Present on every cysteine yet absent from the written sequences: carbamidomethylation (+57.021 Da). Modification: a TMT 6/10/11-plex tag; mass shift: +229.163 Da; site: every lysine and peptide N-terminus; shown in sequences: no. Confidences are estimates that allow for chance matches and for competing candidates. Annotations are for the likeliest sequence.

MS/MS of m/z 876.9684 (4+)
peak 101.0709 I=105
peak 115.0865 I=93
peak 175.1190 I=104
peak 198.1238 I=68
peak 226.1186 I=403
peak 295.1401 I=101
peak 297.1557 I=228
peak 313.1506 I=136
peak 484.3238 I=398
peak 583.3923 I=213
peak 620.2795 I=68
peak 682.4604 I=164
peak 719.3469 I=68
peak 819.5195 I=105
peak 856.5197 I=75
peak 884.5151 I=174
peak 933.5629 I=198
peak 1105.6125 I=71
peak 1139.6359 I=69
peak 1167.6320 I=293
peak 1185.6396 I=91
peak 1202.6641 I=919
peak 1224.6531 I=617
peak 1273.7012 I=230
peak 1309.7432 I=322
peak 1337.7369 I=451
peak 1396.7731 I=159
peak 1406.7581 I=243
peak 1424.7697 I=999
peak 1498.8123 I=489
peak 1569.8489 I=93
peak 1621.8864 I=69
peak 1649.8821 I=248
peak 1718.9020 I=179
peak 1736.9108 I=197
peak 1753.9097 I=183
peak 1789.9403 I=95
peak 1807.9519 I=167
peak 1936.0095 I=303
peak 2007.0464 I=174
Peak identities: 101.0709 = imm. Q | 175.1190 = y1 | 198.1238 = int. PQ-28 | 226.1186 = int. PQ | 295.1401 = int. SPQ-18 | 297.1557 = int. QAP | 313.1506 = int. SPQ | 484.3238 = y4 | 583.3923 = y5 | 620.2795 = int. PGDNHV | 682.4604 = y6 | 819.5195 = y7 | 856.5197 = a7 | 884.5151 = b7 | 933.5629 = y8 | 1105.6125 = y10 | 1139.6359 = a10 | 1167.6320 = b10 | 1185.6396 = y11-17 | 1202.6641 = y11 | 1224.6531 = b11 | 1273.7012 = y12 | 1309.7432 = a12 | 1337.7369 = b12 | 1396.7731 = a13 | 1406.7581 = b13-18 | 1424.7697 = b13 | 1498.8123 = y14 | 1569.8489 = y15 | 1621.8864 = a15 | 1649.8821 = b15 | 1718.9020 = b16-18 | 1736.9108 = b16 | 1789.9403 = b17-18 | 1807.9519 = b17 | 1936.0095 = b18 | 2007.0464 = b19
Sequence: RVASGPSPGEGISPQSAQAPQAPGDNHVVPVLR - 0.99
PTMs: only the fixed ones
Monoisotopic mass: 3503.8436 Da
Explained intensity: 96%
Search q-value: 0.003
Measured neutral mass: 3503.844 Da

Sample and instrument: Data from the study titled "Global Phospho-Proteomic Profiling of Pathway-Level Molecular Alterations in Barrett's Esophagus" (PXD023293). Source organism: Homo sapiens. Sample details: material: esophageal biopsy; multiplexed: Barrett's esophagus, paired adjacent normal and non-Barrett's control biopsies. Protein digestion was performed with trypsin. Spectra were acquired on Q Exactive HF-X. Multiply charged fragments may be listed at their singly charged m/z, since the data were charge-deconvoluted.